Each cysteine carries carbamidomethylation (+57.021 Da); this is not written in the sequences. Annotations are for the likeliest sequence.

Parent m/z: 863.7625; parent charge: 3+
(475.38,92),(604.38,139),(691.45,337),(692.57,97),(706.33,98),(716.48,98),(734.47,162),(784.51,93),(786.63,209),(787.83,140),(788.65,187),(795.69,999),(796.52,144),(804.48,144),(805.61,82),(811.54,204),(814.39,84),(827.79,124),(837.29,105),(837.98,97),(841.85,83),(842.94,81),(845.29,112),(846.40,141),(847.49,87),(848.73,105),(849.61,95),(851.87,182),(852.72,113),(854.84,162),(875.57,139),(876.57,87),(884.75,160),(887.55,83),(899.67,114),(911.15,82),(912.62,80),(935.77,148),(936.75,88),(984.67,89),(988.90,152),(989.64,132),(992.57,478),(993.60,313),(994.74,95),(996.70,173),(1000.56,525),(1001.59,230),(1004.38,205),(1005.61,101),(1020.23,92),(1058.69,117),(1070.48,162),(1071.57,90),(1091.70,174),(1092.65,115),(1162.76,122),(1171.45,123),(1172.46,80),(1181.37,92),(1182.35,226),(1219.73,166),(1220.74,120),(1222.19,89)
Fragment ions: 475.38 = y5+, 604.38 = y6+, 691.45 = y7+, 692.57 = y7+ isotope, 795.69 = y15++, 804.48 = y8+, 805.61 = y8+ isotope, 875.57 = y9+, 876.57 = y9+ isotope, 887.55 = b7+, 1000.56 = b8+, 1001.59 = b8+ isotope, 1222.19 = b22++
Sequences that fit: {"WKDDQITIPMEDIEALSEGGITK": "99%"}
Calculated mass: 2588.2680 Da; Mass error: -0.9 ppm; Explained intensity: 30%; Bond coverage: 8 of 22; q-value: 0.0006; Order not shown by the fragments: W1-T7, P9-E14, G19-T22

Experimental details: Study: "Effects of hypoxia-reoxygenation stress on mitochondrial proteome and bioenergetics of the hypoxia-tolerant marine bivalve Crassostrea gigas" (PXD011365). The sample material stems from Magallana gigas. Conditions of this sample: material: gill mitochondria; extract: phosphoprotein-enriched mitochondrial proteins. Peptides were generated by digestion with trypsin. Fragment m/z values are accurate only to about 0.5.